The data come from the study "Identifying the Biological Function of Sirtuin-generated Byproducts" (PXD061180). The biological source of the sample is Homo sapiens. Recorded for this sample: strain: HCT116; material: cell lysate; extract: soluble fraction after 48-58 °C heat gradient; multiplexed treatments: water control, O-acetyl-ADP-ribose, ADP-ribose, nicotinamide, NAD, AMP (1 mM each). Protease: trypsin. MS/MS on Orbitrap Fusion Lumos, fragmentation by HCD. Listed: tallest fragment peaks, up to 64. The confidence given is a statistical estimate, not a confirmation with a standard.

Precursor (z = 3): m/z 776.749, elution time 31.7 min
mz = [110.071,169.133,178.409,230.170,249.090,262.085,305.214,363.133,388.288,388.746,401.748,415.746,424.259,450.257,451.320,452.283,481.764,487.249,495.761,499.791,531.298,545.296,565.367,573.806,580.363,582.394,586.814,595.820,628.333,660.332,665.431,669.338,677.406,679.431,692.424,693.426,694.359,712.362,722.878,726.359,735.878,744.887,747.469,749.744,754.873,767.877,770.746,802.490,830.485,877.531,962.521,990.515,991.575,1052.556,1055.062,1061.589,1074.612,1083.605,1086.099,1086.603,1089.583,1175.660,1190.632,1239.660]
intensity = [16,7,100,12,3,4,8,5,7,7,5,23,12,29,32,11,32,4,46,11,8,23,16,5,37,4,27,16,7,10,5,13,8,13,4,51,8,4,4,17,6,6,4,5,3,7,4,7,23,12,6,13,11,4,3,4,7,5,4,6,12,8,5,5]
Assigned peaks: imm(H) (110.071); internal TM(+15.99) (249.090); internal M(+15.99)N (262.085); tag ion (305.214); internal TM(+15.99)N (363.133); y4 2+ (388.746); b4 2+ (415.746); y1 (451.320); b1 (452.283); b5-NH3 2+ (487.249); b5 2+ (495.761); b6 2+ (545.296); b2 (565.367); y2 (580.363); b7-H2O 2+ (586.814); b7 2+ (595.820); b8-H2O 2+ (660.332); a3 (665.431); b8 2+ (669.338); y3 (679.431); b3 (693.426); b9 2+ (726.359); b10-H2O 2+ (767.877); precursor-H2O 3+ (770.746); a4 (802.490); b4 (830.485); y5 (877.531); a5 (962.521); b5 (990.515); y6 (991.575); a6 (1061.589); y7-CH4SO (1074.612); b6 (1089.583); y8-CH4SO (1175.660); b7 (1190.632); y8 (1239.660)
First choice: (+304.21)-FLQHC(+57.02)VTM(+15.99)NTPVEK(+304.21) - confident
PTMs: a TMTpro tag on the N-terminus, carbamidomethylation on C5, oxidation on M8 and a TMTpro tag on K14
Elemental formula: C90[13C]14H168N22[15N]4O29S2
Calculated mass: 2327.2263 Da
Share of listed intensity explained: 62%
Bond coverage: 13 of 13
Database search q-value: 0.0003
Source protein: Leucine-rich PPR motif-containing protein, mitochondrial (LRPPRC, P42704)
Residues the ladder does not order: none